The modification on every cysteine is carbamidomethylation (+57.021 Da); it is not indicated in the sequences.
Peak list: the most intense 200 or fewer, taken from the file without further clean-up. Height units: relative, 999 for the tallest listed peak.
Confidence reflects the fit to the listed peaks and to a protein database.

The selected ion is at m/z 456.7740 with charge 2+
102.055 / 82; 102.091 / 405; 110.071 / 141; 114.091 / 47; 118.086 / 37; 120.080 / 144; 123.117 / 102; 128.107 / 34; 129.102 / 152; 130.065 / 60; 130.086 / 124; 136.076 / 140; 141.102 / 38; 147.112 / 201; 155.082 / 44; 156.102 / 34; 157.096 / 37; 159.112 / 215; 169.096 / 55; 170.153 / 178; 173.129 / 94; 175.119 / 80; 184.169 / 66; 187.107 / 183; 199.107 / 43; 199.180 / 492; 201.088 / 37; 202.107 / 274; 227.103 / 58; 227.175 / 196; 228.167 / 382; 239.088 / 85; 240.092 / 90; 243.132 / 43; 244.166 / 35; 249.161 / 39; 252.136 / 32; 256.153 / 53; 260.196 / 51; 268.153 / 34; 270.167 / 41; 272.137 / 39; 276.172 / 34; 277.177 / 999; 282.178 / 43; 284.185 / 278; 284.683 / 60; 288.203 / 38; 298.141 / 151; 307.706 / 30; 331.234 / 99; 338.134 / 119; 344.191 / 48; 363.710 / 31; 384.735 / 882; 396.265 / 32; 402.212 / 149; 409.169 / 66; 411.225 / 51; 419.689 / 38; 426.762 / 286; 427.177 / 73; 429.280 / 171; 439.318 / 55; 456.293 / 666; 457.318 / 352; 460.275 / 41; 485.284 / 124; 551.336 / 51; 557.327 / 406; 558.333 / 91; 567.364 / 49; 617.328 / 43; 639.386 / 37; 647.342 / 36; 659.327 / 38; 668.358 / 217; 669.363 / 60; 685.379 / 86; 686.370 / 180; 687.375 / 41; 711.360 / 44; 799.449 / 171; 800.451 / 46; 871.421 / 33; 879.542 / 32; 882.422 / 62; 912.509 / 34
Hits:
- ILEPEALK: 99%
Formula: C42H73N9O13 | Precursor mass error: +0.7 ppm | Cleavages seen: 7 of 7 | Protein: Protocadherin Fat 2 (FAT2, Q9NYQ8) | Location: 1804-1811 | Taxon: Homo sapiens | Precursor neutral mass: 911.533 Da | Order not fixed by the main ion series: none
Ion assignments: 199.180 = a_2, 557.327 = y_5, 668.358 = y_6-H2O, 147.112 = y_1, 227.175 = b_2, 686.370 = y_6, 799.449 = y_7, 129.102 = y_1-H2O, 298.141 = PEA internal, 130.086 = y_1-NH3, 331.234 = y_3, 558.333 = y_5 isotope, 102.055 = imm(E), 669.363 = y_6-H2O isotope, 411.225 = PEAL internal, 260.196 = y_2, 800.451 = y_7 isotope, 687.375 = y_6 isotope, 460.275 = y_4

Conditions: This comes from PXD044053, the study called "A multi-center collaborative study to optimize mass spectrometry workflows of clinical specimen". The origin of the sample is Homo sapiens. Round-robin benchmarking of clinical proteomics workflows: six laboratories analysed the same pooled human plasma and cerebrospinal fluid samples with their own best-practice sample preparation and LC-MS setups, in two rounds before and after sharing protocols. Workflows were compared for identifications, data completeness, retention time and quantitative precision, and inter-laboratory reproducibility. Protein cleavage by trypsin. Fragmented using HCD.